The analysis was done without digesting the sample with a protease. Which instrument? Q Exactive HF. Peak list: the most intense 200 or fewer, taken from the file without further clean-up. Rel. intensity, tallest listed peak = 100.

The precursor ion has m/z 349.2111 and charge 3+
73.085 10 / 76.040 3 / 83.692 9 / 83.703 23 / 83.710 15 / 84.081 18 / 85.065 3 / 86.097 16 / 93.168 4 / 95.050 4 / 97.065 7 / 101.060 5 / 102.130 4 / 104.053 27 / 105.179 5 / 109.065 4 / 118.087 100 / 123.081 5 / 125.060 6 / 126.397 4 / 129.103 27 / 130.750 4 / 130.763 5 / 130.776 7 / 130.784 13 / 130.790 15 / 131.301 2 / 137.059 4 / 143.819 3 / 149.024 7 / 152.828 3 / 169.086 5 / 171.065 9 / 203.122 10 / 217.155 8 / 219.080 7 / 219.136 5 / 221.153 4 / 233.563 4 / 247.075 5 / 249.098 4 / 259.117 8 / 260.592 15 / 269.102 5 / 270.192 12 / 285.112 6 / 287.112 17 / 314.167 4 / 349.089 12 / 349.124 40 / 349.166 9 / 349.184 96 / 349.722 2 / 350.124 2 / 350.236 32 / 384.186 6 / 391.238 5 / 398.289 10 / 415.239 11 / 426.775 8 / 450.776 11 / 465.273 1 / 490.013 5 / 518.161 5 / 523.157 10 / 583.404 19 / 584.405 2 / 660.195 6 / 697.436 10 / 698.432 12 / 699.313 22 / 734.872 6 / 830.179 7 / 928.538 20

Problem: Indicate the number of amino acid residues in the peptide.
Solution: Number of residues: 9.

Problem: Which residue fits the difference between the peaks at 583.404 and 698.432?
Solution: Spacing 115.028 -> aspartate (D), residue mass 115.027.

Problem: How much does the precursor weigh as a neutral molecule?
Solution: The expression (m/z − 1.00728) × 3 evaluates to 1044.611 Da.

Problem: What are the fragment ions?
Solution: 84.081 K-NH3 immonium, 86.097 L/I immonium, 104.053 M immonium, 118.087 y1, 217.155 y2, 270.192 b2, 398.289 b3, 415.239 b7^2+, 583.404 b5, 584.405 b5 isotope, 698.432 b6, 928.538 b8

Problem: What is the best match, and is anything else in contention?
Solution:
  RLKGKDMVV [0.99]

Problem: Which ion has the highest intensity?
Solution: The peak at m/z 118.087 is y1: the last residue (V), charge 1+.